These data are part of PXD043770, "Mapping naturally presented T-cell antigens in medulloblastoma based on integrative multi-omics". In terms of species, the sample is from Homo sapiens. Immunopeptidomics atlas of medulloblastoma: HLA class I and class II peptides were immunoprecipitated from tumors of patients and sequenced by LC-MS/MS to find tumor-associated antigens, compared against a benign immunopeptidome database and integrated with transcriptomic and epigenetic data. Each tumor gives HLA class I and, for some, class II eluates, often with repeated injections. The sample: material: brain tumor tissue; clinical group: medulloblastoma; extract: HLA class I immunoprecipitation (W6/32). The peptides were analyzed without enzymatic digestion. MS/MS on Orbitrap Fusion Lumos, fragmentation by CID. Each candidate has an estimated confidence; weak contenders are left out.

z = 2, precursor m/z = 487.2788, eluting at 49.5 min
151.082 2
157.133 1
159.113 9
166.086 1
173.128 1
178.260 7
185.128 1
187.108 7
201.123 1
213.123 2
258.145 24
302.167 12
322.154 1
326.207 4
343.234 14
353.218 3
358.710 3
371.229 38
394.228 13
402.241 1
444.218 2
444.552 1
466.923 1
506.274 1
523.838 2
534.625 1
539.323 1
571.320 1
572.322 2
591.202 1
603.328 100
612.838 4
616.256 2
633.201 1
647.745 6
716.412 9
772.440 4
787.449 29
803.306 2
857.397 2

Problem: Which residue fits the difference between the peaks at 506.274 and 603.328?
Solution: The difference is 97.054, which corresponds to proline (P), residue mass 97.053.

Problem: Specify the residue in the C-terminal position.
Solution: R = arginine.

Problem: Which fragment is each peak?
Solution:
m/z 322.154: y2+
m/z 506.274: y4+
m/z 603.328: y5+
m/z 302.167: y5++
m/z 716.412: y6+
m/z 358.710: y6++
m/z 787.449: y7+
m/z 394.228: y7++
m/z 187.108: b2+
m/z 258.145: b3+
m/z 371.229: b4+
m/z 539.323: b6+
m/z 353.218: b4-H2O+
m/z 159.113: a2+
m/z 343.234: a4+
m/z 157.133: int AL-CO
m/z 185.128: int AL

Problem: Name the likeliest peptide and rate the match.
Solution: SVALPAIM(+15.99)R
Estimated confidence: confident, 99%

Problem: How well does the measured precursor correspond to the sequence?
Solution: The theoretical m/z is 487.2786, which gives an error of +0.4 ppm.

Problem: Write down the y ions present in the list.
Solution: y2, y4, y5, y6 and y7.

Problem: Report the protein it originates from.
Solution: Talin-1 (TLN1, Q9Y490), residues 446 to 454.